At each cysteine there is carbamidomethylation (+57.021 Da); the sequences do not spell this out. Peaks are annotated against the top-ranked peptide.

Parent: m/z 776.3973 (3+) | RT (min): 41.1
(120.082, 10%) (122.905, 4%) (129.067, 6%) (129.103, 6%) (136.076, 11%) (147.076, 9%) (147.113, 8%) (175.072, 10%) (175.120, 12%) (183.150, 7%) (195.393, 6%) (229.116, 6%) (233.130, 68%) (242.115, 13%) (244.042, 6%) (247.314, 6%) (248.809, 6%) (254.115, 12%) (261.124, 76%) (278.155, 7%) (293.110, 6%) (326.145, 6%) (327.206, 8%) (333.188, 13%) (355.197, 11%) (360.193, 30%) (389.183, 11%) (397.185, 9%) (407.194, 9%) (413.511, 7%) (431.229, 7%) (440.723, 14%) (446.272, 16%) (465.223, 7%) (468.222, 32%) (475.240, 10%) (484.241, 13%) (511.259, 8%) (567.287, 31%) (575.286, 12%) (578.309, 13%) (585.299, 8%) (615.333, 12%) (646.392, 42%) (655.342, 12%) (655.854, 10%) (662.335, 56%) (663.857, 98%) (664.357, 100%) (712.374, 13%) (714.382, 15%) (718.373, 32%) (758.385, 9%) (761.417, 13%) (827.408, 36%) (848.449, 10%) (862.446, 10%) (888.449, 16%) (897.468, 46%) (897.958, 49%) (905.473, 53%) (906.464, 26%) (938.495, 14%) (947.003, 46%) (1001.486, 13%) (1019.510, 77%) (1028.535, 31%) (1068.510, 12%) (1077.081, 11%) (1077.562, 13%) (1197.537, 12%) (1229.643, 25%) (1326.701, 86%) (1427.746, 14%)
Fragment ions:
mz,ion
136.08,Y immonium
147.08,a2
175.07,b2
175.12,y1
233.13,internal-PY-CO
254.12,b3-H2O
261.12,internal-PY
326.15,internal-SHT
333.19,y3
360.19,internal-PYV
397.19,internal-ASHT
431.23,internal-PYVA
446.27,y4
615.33,y12^2
646.39,y6
655.34,y13-NH3^2
663.86,y13^2
664.36,y13^2 M+1
714.38,y14^2
718.37,y21^3
761.42,y7
848.45,y8
888.45,y9-NH3
897.47,y18^2
905.47,y9
938.50,y19-NH3^2
947.00,y19^2
1001.49,b10
1019.51,y10
1028.54,y20^2
1068.51,b22-NH3^2
1229.64,y12
1326.70,y13
1427.75,y14
Match: SSPYVAASHTPPINGSDSILGTR (99%)
Modified residues: none; Calculated mass: 2326.1553 Da; Mass error: +6.3 ppm; Explained intensity: 66%; Taxon: Homo sapiens; Observed mass: 2326.170 Da; Residues the ladder does not order: A6-H9, P12-I13, S18-I19, G21-T22

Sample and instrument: The sample analysed here came from Homo sapiens. The experiment used HCD for fragmentation.